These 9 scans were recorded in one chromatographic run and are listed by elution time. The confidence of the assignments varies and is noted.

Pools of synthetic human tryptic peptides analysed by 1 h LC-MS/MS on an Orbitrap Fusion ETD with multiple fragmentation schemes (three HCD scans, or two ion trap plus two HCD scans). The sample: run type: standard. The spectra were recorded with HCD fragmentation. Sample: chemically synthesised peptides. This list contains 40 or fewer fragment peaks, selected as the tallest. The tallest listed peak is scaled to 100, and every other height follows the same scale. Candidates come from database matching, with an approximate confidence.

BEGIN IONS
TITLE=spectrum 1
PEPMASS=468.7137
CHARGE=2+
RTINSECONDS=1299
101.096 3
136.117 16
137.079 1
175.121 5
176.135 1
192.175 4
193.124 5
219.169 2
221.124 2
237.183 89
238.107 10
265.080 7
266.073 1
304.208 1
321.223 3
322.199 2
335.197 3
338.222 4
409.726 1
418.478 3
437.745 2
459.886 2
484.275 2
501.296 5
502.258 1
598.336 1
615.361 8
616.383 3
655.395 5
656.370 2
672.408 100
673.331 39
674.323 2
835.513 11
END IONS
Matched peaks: 175.121 y1+
Sequence: TYGNYYR, 60%

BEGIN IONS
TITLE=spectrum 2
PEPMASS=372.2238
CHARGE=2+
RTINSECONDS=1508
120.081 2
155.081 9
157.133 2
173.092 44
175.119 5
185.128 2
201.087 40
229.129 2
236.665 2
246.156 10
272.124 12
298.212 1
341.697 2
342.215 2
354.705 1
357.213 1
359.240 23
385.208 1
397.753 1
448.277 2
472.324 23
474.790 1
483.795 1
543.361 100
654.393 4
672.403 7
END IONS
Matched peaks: 157.133 internal AL-CO, 173.092 a2+, 175.119 y1+, 185.128 internal AL, 201.087 b2+, 229.129 y2-NH3+, 236.665 y4++, 246.156 y2+, 272.124 b3+, 298.212 internal ALL, 342.215 y3-NH3+, 357.213 a4+, 359.240 y3+, 385.208 b4+, 472.324 y4+, 543.361 y5+, 654.393 y6-H2O+, 672.403 y6+
Sequence: AEALLAR, 99%
Modifications: none

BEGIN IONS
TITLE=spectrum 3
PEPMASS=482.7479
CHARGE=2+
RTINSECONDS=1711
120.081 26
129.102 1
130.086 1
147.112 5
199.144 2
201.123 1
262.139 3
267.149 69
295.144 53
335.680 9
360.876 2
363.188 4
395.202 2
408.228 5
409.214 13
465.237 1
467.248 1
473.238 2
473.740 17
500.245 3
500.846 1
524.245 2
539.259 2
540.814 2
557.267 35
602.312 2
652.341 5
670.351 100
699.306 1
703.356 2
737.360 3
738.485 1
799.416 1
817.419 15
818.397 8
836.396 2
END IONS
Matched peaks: 120.081 F immonium, 129.102 y1-H2O+, 130.086 y1-NH3+, 147.112 y1+, 262.139 y2+, 267.149 a2+, 295.144 b2+, 335.680 y6++, 363.188 y3+, 408.228 b3+, 409.214 y7++, 473.740 p-H2O++, 500.245 y4+, 539.259 y5-H2O+, 557.267 y5+, 602.312 b5+, 652.341 y6-H2O+, 670.351 y6+, 703.356 b6+, 799.416 y7-H2O+, 817.419 y7+
Sequence: FFLGHTDK, 99%
Modifications: none

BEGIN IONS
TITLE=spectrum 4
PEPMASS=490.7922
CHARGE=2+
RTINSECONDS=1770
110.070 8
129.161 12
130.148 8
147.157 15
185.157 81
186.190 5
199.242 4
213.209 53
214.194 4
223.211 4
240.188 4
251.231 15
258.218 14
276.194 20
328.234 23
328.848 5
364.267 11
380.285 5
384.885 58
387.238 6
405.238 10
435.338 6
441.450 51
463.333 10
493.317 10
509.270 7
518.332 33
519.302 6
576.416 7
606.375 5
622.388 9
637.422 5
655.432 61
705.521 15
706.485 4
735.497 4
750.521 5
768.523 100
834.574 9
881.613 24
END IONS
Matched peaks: 110.070 H immonium
Sequence: VLLHLEEK, 60%

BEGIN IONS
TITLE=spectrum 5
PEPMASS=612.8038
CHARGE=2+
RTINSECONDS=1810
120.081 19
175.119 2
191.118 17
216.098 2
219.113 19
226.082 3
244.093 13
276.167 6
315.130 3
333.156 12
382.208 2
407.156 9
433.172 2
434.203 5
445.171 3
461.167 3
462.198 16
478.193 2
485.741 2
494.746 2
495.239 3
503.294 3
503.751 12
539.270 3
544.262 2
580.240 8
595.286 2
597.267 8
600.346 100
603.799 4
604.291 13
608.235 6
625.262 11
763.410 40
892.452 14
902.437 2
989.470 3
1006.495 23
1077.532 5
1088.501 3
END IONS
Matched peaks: 120.081 F immonium, 175.119 y1+, 191.118 a2+, 216.098 internal NE-CO, 219.113 b2+, 226.082 internal NE-H2O, 244.093 internal NE, 276.167 y2+, 315.130 internal ANE, 333.156 b3+, 382.208 y6++, 407.156 internal NEY, 434.203 a4+, 445.171 b4-NH3+, 462.198 b4+, 478.193 internal ANEY, 494.746 y8-H2O++, 495.239 y8-NH3++, 503.294 y4+, 503.751 y8++, 539.270 y9++, 597.267 a5+, 600.346 y5+, 603.799 p-H2O++, 604.291 p-NH3++, 608.235 b5-NH3+, 625.262 b5+, 763.410 y6+, 892.452 y7+, 989.470 y8-NH3+, 1006.495 y8+, 1077.532 y9+
Sequence: FANEYPNITR, 99%
Modifications: none

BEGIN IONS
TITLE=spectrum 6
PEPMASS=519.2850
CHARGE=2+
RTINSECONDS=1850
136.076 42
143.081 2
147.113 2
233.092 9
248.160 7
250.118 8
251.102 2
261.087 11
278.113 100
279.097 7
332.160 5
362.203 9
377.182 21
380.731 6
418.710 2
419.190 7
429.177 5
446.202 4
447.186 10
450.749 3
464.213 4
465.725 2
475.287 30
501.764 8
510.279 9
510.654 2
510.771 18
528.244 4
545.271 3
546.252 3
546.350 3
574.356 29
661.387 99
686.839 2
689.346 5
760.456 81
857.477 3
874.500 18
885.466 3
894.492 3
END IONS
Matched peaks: 136.076 Y immonium, 147.113 y1+, 248.160 y2+, 250.118 a2+, 261.087 b2-NH3+, 278.113 b2+, 362.203 y3+, 377.182 b3+, 380.731 y7++, 446.202 b4-H2O+, 447.186 b4-NH3+, 464.213 b4+, 475.287 y4+, 510.279 p-H2O++, 510.771 p-NH3++, 545.271 b5-H2O+, 546.252 b5-NH3+, 574.356 y5+, 661.387 y6+, 760.456 y7+, 857.477 y8-NH3+, 874.500 y8+
Sequence: YNVSVLNTK, 99%
Modifications: none

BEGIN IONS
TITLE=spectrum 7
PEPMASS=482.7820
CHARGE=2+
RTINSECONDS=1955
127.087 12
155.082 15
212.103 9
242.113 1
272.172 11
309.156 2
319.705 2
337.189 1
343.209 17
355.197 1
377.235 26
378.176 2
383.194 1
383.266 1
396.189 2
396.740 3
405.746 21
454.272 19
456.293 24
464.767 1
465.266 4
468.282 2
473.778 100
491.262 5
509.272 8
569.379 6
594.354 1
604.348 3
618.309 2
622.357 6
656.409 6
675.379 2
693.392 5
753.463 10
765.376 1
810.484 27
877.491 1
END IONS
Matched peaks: 127.087 a2+, 155.082 b2+, 212.103 b3+, 242.113 internal GPS, 272.172 y2+, 309.156 b4+, 319.705 y6-H2O++, 343.209 y3+, 355.197 internal GPSL, 377.235 y7++, 378.176 b5-H2O+, 396.189 b5+, 396.740 y8-H2O++, 405.746 y8++, 454.272 y9++, 456.293 y4+, 473.778 p-H2O++, 491.262 b6-H2O+, 509.272 b6+, 569.379 y5+, 604.348 b7-H2O+, 622.357 b7+, 656.409 y6+, 675.379 b8-H2O+, 693.392 b8+, 753.463 y7+, 810.484 y8+
Sequence: GPGPSLLAPR, 99%
Modifications: none

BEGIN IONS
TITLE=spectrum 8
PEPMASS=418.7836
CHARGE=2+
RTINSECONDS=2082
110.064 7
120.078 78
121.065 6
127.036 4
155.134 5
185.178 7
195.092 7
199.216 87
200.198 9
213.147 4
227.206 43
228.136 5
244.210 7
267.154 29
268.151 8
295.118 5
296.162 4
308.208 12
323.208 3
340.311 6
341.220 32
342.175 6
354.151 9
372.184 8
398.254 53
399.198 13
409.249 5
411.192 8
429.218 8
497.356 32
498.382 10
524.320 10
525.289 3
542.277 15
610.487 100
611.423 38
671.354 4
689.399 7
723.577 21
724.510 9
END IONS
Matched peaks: 323.208 y3-H2O+, 341.220 y3+
Sequence: IIIVGPPK, 60%

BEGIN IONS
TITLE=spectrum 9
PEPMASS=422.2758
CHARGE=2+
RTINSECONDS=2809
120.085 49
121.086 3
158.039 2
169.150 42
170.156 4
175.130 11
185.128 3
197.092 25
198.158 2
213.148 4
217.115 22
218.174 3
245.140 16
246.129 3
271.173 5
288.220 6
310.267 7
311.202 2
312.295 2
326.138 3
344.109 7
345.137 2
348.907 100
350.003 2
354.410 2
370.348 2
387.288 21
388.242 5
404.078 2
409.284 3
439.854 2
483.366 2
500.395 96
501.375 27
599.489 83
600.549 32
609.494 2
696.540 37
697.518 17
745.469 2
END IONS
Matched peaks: 271.173 y2-NH3+
Sequence: FPVLVLR, 60%